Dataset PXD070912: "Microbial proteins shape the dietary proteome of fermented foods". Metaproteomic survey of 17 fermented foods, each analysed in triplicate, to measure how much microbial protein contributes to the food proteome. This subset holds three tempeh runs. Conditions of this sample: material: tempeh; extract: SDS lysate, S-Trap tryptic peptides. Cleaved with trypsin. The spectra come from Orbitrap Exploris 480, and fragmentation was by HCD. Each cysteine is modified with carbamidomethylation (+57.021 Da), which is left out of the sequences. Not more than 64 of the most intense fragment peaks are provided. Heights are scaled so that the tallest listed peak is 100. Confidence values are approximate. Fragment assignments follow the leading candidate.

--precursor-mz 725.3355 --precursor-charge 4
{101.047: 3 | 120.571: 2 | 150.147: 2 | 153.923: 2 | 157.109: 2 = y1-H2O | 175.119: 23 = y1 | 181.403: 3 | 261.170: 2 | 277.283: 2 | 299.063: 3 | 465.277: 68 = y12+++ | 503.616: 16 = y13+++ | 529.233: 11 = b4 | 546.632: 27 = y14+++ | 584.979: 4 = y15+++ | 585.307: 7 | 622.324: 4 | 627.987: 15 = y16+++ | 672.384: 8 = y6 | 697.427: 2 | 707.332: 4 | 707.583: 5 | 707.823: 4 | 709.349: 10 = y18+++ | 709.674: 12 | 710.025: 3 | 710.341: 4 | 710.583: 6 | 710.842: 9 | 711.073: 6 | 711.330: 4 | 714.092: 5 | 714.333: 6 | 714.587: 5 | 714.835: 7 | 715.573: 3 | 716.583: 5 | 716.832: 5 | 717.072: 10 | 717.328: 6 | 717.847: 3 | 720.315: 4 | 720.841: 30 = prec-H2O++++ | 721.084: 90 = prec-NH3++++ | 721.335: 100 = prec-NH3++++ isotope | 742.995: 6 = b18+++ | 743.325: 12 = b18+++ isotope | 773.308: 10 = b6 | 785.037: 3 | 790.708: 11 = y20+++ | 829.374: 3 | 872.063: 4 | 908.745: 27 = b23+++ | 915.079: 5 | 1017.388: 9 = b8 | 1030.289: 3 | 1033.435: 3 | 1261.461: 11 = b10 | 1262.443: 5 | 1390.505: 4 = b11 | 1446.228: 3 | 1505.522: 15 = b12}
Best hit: REQDEDEDEDEDKPRPSRPSQGKR 90%
Mass error: -0.2 ppm
Matched intensity: 74%
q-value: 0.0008
Residues whose order the peaks leave open: R1-D4, E5-D6, E7-D8, K13-R18, P19-K23